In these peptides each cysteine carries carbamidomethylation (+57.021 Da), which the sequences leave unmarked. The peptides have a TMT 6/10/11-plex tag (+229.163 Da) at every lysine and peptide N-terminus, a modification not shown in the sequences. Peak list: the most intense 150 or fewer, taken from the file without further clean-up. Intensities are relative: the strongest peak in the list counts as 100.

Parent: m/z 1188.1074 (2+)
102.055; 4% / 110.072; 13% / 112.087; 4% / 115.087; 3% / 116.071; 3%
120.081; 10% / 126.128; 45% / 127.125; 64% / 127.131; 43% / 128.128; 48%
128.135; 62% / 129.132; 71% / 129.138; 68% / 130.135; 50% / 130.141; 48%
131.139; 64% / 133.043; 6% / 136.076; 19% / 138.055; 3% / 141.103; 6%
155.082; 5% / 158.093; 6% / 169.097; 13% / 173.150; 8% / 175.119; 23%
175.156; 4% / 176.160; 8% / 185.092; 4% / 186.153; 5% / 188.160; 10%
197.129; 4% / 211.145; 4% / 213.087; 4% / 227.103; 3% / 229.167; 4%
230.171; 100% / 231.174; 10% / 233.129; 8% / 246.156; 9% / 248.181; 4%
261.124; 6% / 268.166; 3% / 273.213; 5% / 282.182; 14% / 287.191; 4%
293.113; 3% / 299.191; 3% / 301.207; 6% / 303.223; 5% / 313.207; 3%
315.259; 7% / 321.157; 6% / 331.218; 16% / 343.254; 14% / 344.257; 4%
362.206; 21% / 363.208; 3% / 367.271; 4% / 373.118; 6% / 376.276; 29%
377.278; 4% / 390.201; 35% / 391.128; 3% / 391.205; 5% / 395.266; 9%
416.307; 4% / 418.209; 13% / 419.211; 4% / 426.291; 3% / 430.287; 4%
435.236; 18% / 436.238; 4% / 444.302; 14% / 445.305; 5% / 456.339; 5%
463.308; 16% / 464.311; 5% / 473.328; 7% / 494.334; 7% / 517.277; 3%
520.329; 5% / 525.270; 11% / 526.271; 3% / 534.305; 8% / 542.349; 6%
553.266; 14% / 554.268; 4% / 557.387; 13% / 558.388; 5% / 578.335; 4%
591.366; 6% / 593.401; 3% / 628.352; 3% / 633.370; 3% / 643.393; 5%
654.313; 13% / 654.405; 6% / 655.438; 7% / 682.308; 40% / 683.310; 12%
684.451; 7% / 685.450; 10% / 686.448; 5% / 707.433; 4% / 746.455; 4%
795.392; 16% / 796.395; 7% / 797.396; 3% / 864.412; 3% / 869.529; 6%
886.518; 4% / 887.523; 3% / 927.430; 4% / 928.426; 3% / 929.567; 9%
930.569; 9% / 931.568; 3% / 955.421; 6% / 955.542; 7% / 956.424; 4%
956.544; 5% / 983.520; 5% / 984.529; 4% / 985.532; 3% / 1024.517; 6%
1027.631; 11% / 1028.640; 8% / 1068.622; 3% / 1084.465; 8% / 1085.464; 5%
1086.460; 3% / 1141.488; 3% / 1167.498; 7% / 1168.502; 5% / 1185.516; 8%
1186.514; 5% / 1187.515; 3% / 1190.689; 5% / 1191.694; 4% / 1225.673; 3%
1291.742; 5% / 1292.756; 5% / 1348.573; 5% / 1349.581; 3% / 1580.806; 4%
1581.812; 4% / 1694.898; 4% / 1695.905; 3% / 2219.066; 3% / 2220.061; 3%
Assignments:
175.119 → y(1) +R
435.236 → y(3) +PY
534.305 → y(4) +V
633.370 → y(5) +V
746.455 → y(6) +L
1027.631 → y(9) +PAL
1190.689 → y(10) +Y
1291.742 → y(11) +T
1580.806 → y(13) +CE
390.201 → b(1) +C
553.266 → b(2) +Y
682.308 → b(3) +E
795.392 → b(4) +L
955.421 → b(5) +C
1084.465 → b(6) +E
1185.516 → b(7) +T
1348.573 → b(8) +Y
158.093 → y(1)-NH3
321.157 → y(2)-NH3
418.209 → y(3)-NH3
517.277 → y(4)-NH3
1167.498 → b(7)-H2O
362.206 → a(1)
525.270 → a(2)
654.313 → a(3)
927.430 → a(5)
282.182 → internal-PAL
373.118 → internal-CET-H2O
391.128 → internal-CET
395.266 → internal-PALL
494.334 → internal-PALLV
593.401 → internal-PALLVV
102.055 → Imm-E
112.087 → Imm-R-NH3
133.043 → Imm-C(cam)
136.076 → Imm-Y
230.171 → tag ion
126.128 → tag reporter
127.125 → tag reporter
127.131 → tag reporter
128.128 → tag reporter
128.135 → tag reporter
129.132 → tag reporter
129.138 → tag reporter
130.135 → tag reporter
130.141 → tag reporter
131.139 → tag reporter
231.174 → tag ion isotope
363.208 → a(1) isotope
391.205 → b(1) isotope
419.211 → y(3)-NH3 isotope
436.238 → y(3) isotope
526.271 → a(2) isotope
554.268 → b(2) isotope
683.310 → b(3) isotope
796.395 → b(4) isotope
797.396 → b(4) 2nd isotope
928.426 → a(5) isotope
956.424 → b(5) isotope
1028.640 → y(9) isotope
1085.464 → b(6) isotope
1086.460 → b(6) 2nd isotope
1168.502 → b(7)-H2O isotope
1186.514 → b(7) isotope
1187.515 → b(7) 2nd isotope
1191.694 → y(10) isotope
1292.756 → y(11) isotope
1349.581 → b(8) isotope
1581.812 → y(13) isotope
Top hit: CYELCETYPALLVVPYR
Match probability: 99%
Alternative assignments: none found
Backbone bonds with an ion: 13 of 16
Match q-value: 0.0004
Order not fixed by the main ion series: P9-L11, P15-Y16

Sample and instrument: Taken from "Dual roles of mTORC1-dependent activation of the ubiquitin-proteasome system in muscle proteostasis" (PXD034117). The sample is from Mus musculus. Cleavage enzyme: trypsin. Tandem mass spectra were obtained on Q Exactive HF.